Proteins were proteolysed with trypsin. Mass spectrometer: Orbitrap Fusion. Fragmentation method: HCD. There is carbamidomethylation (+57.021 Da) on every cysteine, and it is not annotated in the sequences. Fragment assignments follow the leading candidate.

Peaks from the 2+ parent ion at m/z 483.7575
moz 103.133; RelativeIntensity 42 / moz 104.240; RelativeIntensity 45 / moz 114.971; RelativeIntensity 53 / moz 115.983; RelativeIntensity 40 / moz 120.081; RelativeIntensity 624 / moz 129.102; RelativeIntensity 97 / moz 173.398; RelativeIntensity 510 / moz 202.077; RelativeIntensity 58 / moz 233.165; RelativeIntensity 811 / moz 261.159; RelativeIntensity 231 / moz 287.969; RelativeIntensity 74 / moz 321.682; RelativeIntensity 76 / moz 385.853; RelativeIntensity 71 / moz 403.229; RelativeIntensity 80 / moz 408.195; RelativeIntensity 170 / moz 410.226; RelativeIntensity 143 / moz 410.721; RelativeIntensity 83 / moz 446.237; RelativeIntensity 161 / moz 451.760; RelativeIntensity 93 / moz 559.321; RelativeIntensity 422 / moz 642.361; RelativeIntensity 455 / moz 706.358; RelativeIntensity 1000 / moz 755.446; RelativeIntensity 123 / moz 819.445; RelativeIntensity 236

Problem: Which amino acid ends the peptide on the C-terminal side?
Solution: The residue is lysine (K).

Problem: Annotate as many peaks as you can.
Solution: y4+ (446.237) | y5+ (559.321) | y7+ (819.445) | y7++ (410.226) | b2+ (261.159) | b3+ (408.195) | b6+ (706.358) | y1-H2O+ (129.102) | y6-CH4SO+ (642.361) | y7-CH4SO+ (755.446) | a2+ (233.165) | parent-CH4SO++ (451.760) | imm F (120.081)

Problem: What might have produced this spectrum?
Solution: {"FLM(ox)LNANK": "99%"}

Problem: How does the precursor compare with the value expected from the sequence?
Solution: Taking 483.7575 as the calculated m/z, the error equals 0.0 ppm.

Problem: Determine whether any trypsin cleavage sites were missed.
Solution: Zero.

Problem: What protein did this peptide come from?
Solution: Putative transcriptional regulatory protein TcrX (tcrX, A0A0D8FY53), residues 173 to 180.